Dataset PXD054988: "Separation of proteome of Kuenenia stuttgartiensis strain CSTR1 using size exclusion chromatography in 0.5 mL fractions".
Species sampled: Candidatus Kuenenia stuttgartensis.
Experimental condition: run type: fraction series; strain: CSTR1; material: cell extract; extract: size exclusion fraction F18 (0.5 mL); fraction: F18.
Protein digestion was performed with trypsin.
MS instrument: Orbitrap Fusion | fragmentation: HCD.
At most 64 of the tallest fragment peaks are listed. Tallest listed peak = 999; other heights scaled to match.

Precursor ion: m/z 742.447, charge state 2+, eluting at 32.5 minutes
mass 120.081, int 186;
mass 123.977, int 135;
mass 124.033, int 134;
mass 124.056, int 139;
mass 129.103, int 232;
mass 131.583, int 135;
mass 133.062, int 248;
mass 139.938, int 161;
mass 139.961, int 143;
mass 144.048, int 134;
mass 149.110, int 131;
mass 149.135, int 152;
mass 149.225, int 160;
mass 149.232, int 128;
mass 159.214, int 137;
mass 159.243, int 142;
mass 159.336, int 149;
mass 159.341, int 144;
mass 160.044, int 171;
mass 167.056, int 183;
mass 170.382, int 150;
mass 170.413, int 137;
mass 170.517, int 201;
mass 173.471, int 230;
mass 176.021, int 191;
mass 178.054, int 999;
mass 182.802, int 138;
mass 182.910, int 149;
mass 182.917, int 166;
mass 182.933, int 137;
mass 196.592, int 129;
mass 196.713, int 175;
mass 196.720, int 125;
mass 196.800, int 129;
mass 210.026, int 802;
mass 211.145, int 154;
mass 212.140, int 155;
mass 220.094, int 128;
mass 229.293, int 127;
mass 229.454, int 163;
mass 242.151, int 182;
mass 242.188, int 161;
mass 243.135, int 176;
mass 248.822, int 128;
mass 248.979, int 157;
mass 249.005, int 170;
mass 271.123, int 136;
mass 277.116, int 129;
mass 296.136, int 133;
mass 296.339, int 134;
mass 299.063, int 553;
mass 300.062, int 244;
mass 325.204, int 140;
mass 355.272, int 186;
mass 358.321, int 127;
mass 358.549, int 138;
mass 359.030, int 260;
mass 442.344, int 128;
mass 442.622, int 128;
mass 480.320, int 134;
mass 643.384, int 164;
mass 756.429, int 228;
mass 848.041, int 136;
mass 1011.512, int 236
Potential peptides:
1. LKIPIYPILGVGSN	favoured, 65%
2. other	outside chance, 35%
Peak assignments:
133.062,y(1)
220.094,y(2)
242.188,b(2)
277.116,y(3)
355.272,b(3)
756.429,y(8)